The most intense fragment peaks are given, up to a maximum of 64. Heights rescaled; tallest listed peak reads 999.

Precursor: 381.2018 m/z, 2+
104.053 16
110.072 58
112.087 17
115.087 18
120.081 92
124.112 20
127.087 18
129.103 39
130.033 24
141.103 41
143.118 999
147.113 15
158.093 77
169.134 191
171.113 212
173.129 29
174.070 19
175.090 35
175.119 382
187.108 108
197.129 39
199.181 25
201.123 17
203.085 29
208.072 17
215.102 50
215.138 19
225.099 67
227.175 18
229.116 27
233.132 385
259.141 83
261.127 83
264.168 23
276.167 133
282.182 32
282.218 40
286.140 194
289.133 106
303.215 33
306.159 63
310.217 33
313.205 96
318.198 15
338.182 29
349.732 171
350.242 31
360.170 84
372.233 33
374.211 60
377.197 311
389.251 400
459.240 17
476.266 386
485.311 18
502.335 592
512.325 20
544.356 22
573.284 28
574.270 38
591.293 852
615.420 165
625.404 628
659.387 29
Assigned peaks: a2 143.12, y5 591.29, y4 476.27, y1 175.12, y3 377.20, b2 171.11, b3 286.14, internal-DV-CO 187.11, y2-NH3 289.13, y3-NH3 360.17, y1-NH3 158.09, y2 306.16, internal-DV 215.10, y5-NH3 574.27, internal-AM-CO 175.09, internal-AM 203.09, y5-H2O 573.28, internal-LD 229.12, y4-NH3 459.24, imm(R-NH3) 112.09, internal-LD-CO 201.12, imm(M) 104.05
Peptide call: GLDVAMR 99%
Elemental formula: C31H56N10O10S | Monoisotopic mass: 760.3902 Da | Precursor mass error: -1.5 ppm | Matched intensity: 51% | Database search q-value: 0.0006 | Organism: Vibrio cholerae | Neutral mass: 760.389 Da | Order not shown by the fragments: G1-L2

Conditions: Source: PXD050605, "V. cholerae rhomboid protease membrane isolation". Species of origin: Vibrio cholerae O1 biovar El Tor str. N16961. The peptides come from proteins digested with trypsin. Measurements were performed with Orbitrap Fusion Lumos as the instrument.